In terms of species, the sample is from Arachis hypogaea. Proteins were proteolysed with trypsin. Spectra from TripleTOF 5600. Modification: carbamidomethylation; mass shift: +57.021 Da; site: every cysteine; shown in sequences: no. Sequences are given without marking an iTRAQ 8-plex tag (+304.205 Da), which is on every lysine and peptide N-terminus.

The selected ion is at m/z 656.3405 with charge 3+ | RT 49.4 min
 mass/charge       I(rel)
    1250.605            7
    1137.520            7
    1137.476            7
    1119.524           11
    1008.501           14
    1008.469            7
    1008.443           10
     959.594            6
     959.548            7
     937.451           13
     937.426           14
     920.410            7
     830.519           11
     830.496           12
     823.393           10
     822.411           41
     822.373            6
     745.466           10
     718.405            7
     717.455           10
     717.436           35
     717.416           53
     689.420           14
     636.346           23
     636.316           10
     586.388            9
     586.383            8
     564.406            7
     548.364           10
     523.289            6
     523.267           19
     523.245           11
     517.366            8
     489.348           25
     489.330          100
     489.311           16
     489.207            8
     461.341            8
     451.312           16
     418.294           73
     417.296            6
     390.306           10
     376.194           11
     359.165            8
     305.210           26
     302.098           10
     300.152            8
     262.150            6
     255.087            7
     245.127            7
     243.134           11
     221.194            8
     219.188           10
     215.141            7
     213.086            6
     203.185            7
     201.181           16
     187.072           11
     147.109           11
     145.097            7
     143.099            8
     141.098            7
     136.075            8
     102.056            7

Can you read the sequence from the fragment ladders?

The 3+ precursor at m/z 656.3405 corresponds to a neutral mass of 1966.000 Da.

y series, read from the C-terminus, beginning at water plus a proton (19.018):
y2 262.150: +243.132 = a gap consistent with R + S
y3 376.194: +114.044 = N
y4 523.267: +147.073 = F
y5 636.346: +113.079 = L/I
y 822.411: +186.065 = a gap consistent with W, or A + D, or E + G
y 937.426: +115.015 = D
y 1008.469: +71.043 = A
y 1137.520: +129.051 = E
y 1250.605: +113.085 = L/I
Difference between MH+ and the last y ion: 716.40 = a gap, not read here

b series, read from the N-terminus, beginning at a proton (1.007):
b1 418.294: +417.287 = L/I with the terminal +304.21
b2 489.330: +71.036 = A
b3 586.388: +97.058 = P
b4 717.436: +131.048 = M
b5 830.519: +113.083 = L/I
b6 959.548: +129.029 = E

The steps fix LAPMLEAD<gap 186.065>LFN<gap 243.132>, where a mass stands for residues that they leave open. L is written for L/I.

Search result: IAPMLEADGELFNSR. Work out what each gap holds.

- GE: calculated 186.064, observed 186.065
- SR: calculated 243.133, observed 243.132
Total: 1966.014 Da calculated, 1966.000 Da from the precursor.

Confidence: very strong, 99%
Marked peaks: 262.15: y2, 376.19: y3, 523.27: y4, 636.35: y5, 822.41: y7, 937.43: y8, 1008.47: y9, 1137.52: y10, 1250.61: y11, 418.29: b1, 489.33: b2, 586.39: b3, 717.44: b4, 830.52: b5, 959.55: b6, 245.13: y2-NH3, 359.17: y3-NH3, 920.41: y8-NH3, 1119.52: y10-H2O, 390.31: a1, 461.34: a2, 187.07: int AD, 215.14: int LE-CO, 243.13: int LE, 300.15: int GEL, 302.10: int DGE, 102.06: Imm-E, 305.21: intact tag